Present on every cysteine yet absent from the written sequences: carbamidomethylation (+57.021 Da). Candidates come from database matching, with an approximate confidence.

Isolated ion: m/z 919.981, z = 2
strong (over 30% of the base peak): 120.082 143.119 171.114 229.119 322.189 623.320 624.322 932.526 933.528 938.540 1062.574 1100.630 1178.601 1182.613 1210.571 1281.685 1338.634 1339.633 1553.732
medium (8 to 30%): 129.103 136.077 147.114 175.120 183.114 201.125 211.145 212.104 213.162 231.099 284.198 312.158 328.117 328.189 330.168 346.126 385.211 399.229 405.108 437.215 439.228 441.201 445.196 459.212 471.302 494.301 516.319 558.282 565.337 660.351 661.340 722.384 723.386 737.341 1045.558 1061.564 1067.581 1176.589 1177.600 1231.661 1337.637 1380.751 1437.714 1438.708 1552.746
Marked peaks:
147.11	y1
494.30	y4
565.34	y5
938.54	y8
1067.58	y9
1182.61	y10
1281.69	y11
1380.75	y12
229.12	b2
330.17	b3
459.21	b4
558.28	b5
129.10	y1-H2O
312.16	b3-H2O
441.20	b4-H2O
201.13	a2
328.12	int(DTE-H2O)
328.19	int(EVV)
346.13	int(DTE)
445.20	int(DTEV)
120.08	imm(F)
136.08	imm(Y)
Putative IDs: {"LDTEVVDEPLYASFLK": 0.99}
Modifications: none | Calculated monoisotopic mass: 1837.9349 Da | Explained intensity: 27% | Bonds covered: 10 of 15 | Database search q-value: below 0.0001 | Precursor neutral mass: 1837.947 Da | Stretches of unproven order: L1-D2, P9-Y11, S13-L15

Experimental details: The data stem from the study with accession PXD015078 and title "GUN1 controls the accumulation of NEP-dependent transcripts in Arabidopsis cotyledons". The biological material was derived from Arabidopsis thaliana. Conditions of this sample: strain: Col-0; genotype: wild type; material: seedlings (cotyledons); treatment: lincomycin; time: 6 days after sowing; extract: soluble protein fraction. Protein digestion was performed with trypsin. The data come from Q Exactive.